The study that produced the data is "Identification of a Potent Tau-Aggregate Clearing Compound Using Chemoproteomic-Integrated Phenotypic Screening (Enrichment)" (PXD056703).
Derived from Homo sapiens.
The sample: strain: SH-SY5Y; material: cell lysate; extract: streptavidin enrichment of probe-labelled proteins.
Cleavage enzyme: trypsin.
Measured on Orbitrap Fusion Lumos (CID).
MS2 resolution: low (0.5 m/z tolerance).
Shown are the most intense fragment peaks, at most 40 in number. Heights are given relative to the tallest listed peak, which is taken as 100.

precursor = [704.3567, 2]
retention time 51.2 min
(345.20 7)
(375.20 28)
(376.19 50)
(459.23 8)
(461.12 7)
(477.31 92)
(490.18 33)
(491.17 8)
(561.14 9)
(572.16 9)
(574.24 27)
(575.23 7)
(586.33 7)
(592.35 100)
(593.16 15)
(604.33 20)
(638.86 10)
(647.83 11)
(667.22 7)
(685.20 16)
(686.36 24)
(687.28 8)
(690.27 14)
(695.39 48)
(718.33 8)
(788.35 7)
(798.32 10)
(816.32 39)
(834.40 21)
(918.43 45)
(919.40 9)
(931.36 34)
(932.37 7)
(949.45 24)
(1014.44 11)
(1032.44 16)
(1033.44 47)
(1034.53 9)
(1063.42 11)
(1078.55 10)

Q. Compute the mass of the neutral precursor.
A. Multiplying (m/z − 1.00728) by 2 gives a neutral mass of 1406.699 Da.

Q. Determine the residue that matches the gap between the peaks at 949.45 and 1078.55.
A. The residue mass of glutamate (E) is 129.04, which matches the gap of 129.10.

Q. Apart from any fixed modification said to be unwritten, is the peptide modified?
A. Yes: a TMT 6/10/11-plex tag on K10.

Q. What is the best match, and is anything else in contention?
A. ISEEDELDTK(tmt) 99%

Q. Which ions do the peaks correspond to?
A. 592.35 [y3], 477.31 [y2], 376.19 [y1], 695.39 [prec-H2O++], 816.32 [b7], 931.36 [b8], 574.24 [b5], 949.45 [y6], 834.40 [y5], 604.33 [y8++], 1032.44 [b9], 685.20 [b6-H2O], 593.16 [y3 iso1], 1014.44 [b9-H2O], 647.83 [y9++], 638.86 [y9-H2O++], 1078.55 [y7], 798.32 [b7-H2O], 459.23 [b4], 788.35 [a7]

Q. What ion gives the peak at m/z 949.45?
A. The peak at m/z 949.45 belongs to y6, i.e. the last 6 residues (DELDTK), charge 1+.

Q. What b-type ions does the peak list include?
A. b4, b5, b7, b8 and b9.